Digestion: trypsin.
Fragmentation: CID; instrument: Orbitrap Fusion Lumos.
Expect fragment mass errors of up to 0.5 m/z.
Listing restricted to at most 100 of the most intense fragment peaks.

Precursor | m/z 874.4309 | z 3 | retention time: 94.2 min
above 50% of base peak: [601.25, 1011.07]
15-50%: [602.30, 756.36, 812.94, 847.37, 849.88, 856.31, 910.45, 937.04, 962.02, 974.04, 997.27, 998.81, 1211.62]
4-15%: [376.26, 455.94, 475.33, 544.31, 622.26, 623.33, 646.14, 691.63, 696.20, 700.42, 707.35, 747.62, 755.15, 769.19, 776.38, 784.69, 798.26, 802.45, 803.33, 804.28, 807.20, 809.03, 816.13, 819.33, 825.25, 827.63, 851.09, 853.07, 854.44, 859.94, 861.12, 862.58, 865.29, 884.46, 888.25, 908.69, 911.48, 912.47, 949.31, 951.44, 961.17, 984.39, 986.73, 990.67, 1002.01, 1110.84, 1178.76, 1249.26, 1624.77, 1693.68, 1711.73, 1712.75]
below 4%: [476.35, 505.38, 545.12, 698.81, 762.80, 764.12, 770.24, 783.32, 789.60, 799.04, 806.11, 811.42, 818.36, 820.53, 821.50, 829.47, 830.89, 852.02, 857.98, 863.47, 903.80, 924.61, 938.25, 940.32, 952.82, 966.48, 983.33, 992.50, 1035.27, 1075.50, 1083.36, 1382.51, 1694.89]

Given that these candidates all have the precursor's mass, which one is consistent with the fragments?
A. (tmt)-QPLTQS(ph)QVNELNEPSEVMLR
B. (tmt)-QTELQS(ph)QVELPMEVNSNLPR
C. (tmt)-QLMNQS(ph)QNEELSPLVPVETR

(tmt)-QLMNQS(ph)QNEELSPLVPVETR, listed as C. How many b and y ions does each candidate match? 2 for A, 6 for B and 12 for C.

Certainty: confident, 99%
Identified fragments: {"601.25": "y5", "700.42": "y6", "707.35": "b10-H3PO4^2+", "756.36": "b10^2+", "812.94": "b11^2+", "847.37": "b12-H2O^2+", "856.31": "b12^2+", "910.45": "y8", "911.48": "y8 iso1", "912.47": "b14-H3PO4^2+", "1011.07": "b15^2+", "1382.51": "b9", "1624.77": "b11", "1693.68": "b12-H2O", "1711.73": "b12", "1712.75": "b12 iso1"}